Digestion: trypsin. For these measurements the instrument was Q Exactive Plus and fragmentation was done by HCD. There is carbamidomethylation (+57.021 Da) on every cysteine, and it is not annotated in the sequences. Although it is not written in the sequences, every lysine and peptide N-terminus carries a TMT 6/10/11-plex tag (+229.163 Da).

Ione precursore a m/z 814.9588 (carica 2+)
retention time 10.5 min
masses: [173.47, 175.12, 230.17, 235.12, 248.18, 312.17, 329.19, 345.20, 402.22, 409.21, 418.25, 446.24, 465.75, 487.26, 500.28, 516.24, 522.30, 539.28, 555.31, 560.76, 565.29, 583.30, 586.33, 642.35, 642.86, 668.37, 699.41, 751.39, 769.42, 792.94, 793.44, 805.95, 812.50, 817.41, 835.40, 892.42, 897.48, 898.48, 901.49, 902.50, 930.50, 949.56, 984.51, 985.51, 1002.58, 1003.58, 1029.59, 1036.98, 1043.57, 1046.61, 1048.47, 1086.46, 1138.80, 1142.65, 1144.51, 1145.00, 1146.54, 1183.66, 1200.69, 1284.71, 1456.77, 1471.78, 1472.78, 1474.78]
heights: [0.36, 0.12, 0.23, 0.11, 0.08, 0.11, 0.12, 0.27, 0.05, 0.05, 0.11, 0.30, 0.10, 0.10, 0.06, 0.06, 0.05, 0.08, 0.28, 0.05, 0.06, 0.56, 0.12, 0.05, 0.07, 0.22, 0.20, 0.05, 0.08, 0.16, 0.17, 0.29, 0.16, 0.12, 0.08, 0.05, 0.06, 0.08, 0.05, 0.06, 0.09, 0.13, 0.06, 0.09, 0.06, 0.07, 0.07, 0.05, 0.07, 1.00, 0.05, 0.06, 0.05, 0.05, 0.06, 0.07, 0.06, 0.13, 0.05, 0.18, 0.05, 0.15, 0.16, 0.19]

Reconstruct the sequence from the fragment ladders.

For precursor m/z 814.9588 and charge 2+: neutral mass 1627.903 Da.

y ladder from the C-terminus, baseline water + proton = 19.018:
y1 175.12: +156.10 = R
y3 329.19: +154.07 = a gap that fits G + P (order open)
y5 487.26: +158.07 = a gap that fits A + S, or G + T (order open)
y6 586.33: +99.07 = V
y7 699.41: +113.08 = L/I
y8 812.50: +113.09 = L/I
y9 949.56: +137.06 = H
y10 1046.61: +97.05 = P
y11 1183.66: +137.05 = H
y12 1284.71: +101.05 = T
Subtract the last y ion from the whole peptide (MH+): 344.20 = D with the terminal +229.16

The b series is read from the N-terminus and starts from a proton (1.007):
b1 345.20: +344.19 = D with the terminal +229.16
b2 446.24: +101.04 = T
b3 583.30: +137.06 = H
b5 817.41: +234.11 = a gap that fits A + Y, or F + S, or H + P (order open)
b6 930.50: +113.09 = L/I
b7 1043.57: +113.07 = L/I
b8 1142.65: +99.08 = V

Result: DTHPHLLV[158.07][154.07]R, incomplete where a mass is shown. L stands for leucine or isoleucine, which have the same mass.

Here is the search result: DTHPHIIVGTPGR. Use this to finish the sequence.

- GT: calculated 158.069, observed 158.07
- PG: calculated 154.074, observed 154.07
Peptide mass: 1627.900 Da (calculated).

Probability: 99%
Fragment assignments:
175.12 y1
230.17 cleaved tag
235.12 internal HP
312.17 y3-NH3
329.19 y3
345.20 b1
418.25 a2
446.24 b2
465.75 b6²⁺
487.26 y5
522.30 b7²⁺
555.31 a3
565.29 b3-H2O
583.30 b3
586.33 y6
642.86 y12²⁺
699.41 y7
805.95 precursor-H2O²⁺
812.50 y8
817.41 b5
902.50 a6
930.50 b6
949.56 y9
1043.57 b7
1046.61 y10
1142.65 b8
1183.66 y11
1284.71 y12